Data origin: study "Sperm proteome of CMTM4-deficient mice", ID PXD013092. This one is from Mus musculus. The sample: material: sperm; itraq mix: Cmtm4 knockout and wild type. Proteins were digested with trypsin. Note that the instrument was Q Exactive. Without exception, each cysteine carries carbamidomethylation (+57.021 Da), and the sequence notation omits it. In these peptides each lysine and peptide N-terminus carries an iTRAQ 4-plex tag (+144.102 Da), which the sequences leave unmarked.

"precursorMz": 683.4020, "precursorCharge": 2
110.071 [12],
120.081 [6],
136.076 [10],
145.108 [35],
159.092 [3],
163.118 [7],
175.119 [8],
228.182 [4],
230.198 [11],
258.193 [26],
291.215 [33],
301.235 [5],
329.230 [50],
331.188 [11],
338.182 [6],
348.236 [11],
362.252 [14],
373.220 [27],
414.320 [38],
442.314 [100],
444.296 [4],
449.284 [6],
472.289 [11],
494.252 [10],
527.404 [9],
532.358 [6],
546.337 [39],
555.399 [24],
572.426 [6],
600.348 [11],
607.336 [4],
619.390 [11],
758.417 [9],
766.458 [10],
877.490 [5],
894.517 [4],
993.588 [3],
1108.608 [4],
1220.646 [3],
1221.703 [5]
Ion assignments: 291.22: y1 +K; 362.25: y2 +A; 532.36: y4 +GL; 619.39: y5 +S; 766.46: y6 +F; 894.52: y7 +Q; 993.59: y8 +V; 1108.61: y9 +D; 258.19: b1 +L; 373.22: b2 +D; 472.29: b3 +V; 600.35: b4 +Q; 877.49: y7-NH3; 230.20: a1; 444.30: a3; 120.08: imm. F; 145.11: tag ion
Leading candidate: LDVQFSGLAK
Confidence: confident
Alternatives: none found
Molecular formula: C57[13C]6H104N14[15N]2O17 | Explained intensity: 37% | Backbone bonds with an ion: 8 of 9 | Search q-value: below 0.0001 | Protein's organism: Mus musculus | Residues the ladder does not order: G7-L8